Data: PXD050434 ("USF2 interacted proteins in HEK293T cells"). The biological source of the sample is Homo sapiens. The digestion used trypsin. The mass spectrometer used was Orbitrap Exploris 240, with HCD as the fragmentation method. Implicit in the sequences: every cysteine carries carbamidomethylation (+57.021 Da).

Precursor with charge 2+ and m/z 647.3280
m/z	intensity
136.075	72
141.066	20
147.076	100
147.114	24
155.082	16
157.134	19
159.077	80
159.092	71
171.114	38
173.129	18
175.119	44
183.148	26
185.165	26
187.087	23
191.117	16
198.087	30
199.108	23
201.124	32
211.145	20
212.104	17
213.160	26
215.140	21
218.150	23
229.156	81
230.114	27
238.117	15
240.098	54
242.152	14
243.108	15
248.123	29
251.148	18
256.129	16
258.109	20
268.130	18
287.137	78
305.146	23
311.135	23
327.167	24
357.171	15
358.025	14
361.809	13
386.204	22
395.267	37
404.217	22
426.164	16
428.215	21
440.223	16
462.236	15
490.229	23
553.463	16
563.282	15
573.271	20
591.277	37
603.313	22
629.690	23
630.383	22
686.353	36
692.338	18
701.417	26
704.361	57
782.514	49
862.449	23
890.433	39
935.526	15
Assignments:
y2 +GA 147.076
y3 +T 248.123
y4 +G 305.146
y5 +V 404.217
b2 +TP 199.108
b5 +SAA 428.215
b6 +Y 591.277
b7 +L 704.361
b8 +W 890.433
y3-H2O 230.114
y4-H2O 287.137
y5-H2O 386.204
b3-H2O 268.130
b6-H2O 573.271
b7-H2O 686.353
a2 171.114
a6 563.282
a8 862.449
int(PSA-H2O) 238.117
int(PSA) 256.129
int(PSAA) 327.167
int(PSAAY) 490.229
int(PSAAYL) 603.313
immonium Y 136.075
immonium W 159.092
Leading candidate: TPSAAYLWVGTGA
ID confidence: confident, 99%
Next best: -
Elemental formula: C60H88N14O18
Precursor error: +1.0 ppm
Bonds covered: 8 of 12
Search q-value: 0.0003
Protein's organism: Homo sapiens
Residues the ladder does not order: T1-P2, S3-A5, G12-A13